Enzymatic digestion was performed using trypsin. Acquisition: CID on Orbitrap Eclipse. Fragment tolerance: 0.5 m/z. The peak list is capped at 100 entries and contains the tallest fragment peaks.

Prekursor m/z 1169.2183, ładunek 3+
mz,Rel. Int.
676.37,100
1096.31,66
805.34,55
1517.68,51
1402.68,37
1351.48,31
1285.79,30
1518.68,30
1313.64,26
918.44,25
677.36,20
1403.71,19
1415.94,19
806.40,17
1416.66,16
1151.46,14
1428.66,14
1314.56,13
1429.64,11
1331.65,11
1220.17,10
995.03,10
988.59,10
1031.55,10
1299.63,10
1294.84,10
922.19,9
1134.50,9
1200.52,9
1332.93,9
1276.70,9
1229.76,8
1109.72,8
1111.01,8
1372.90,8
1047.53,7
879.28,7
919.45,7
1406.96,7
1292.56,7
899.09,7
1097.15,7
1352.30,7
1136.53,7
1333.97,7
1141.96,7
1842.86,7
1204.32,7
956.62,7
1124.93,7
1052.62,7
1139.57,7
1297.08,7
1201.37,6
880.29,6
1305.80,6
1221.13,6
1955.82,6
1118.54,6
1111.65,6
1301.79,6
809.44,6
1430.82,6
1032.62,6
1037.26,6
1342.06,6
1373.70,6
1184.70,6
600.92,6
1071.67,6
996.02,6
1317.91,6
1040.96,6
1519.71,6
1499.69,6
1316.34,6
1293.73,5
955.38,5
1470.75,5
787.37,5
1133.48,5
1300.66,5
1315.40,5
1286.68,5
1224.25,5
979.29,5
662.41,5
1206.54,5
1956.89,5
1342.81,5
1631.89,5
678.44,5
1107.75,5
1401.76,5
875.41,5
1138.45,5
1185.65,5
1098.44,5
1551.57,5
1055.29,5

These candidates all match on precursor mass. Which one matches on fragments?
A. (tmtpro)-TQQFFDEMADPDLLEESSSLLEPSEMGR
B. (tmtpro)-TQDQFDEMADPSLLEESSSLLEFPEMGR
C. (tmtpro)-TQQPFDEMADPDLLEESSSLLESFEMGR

A
b and y ion matches: 18 for A, 5 for B and 5 for C.

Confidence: near certain, 99%
Annotated peaks:
y6: 676.37
y7: 805.34
b10: 1517.68
b9: 1402.68
b21^2+: 1351.48
b20-H2O^2+: 1285.79
b10 13C: 1518.68
b8-H2O: 1313.64
y8: 918.44
y6 13C: 677.36
b22^2+: 1415.94
y7 13C: 806.40
b17^2+: 1151.46
b8-H2O 13C: 1314.56
b8: 1331.65
y18^2+: 995.03
y9: 1031.55
b20^2+: 1294.84
b13^2+: 922.19
b7: 1200.52
y8 13C: 919.45
y12: 1292.56
b13: 1842.86
b5: 956.62
y19^2+: 1052.62
b7 13C: 1201.37
y10: 1118.54
b4: 809.44
y9 13C: 1032.62
b6: 1071.67
b10-H2O: 1499.69
y12 13C: 1293.73
y7-H2O: 787.37
b3: 662.41